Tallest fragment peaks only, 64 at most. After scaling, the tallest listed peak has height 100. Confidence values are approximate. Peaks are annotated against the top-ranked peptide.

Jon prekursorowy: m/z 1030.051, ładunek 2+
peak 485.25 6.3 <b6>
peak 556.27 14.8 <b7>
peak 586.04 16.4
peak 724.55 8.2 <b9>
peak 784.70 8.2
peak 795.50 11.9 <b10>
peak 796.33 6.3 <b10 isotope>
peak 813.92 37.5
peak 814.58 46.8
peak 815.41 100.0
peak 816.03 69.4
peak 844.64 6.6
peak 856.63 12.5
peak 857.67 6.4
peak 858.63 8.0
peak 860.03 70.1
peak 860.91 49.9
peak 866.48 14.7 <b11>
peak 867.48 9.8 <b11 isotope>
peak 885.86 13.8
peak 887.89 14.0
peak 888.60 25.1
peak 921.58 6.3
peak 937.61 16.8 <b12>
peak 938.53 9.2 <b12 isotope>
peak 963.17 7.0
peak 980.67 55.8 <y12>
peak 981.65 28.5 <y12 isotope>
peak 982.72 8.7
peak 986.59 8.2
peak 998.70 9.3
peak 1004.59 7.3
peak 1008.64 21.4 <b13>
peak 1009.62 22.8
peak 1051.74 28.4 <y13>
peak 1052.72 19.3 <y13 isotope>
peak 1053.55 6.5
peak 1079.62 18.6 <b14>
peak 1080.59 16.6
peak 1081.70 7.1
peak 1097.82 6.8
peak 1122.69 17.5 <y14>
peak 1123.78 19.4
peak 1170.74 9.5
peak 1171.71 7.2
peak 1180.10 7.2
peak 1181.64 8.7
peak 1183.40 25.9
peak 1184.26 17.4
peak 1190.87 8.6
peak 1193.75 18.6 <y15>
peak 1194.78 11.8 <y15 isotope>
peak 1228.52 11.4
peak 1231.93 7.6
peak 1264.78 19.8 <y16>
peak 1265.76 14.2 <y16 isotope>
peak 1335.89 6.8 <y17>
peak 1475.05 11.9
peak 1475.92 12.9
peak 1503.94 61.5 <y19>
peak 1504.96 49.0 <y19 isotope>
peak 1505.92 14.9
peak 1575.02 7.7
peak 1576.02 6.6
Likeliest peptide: EAAAAAAPAAAAAAPAAAAAAAAPAK
Probability: 90%
Chemical formula: C89H147N27O29
Calculated monoisotopic mass: 2058.0858 Da
From protein: tRNA-binding domain-containing protein (CHLRE_03g145967v5, A0A2K3DVD7)
Species: Chlamydomonas reinhardtii
Precursor neutral mass: 2058.087 Da

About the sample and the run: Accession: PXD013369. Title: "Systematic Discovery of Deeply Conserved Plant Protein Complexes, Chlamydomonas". The sample comes from Chlamydomonas reinhardtii. Sample details: run type: fraction series; strain: UTEX 2337 (cell wall-less); material: whole cells; extract: nuclear extract (CelLytic PN kit); method: size exclusion fractionation (BioSep-SEC-s4000), Orbitrap Fusion; fraction: 27. The sample was digested using trypsin. Low-resolution MS/MS; allow 0.5 m/z on fragment masses.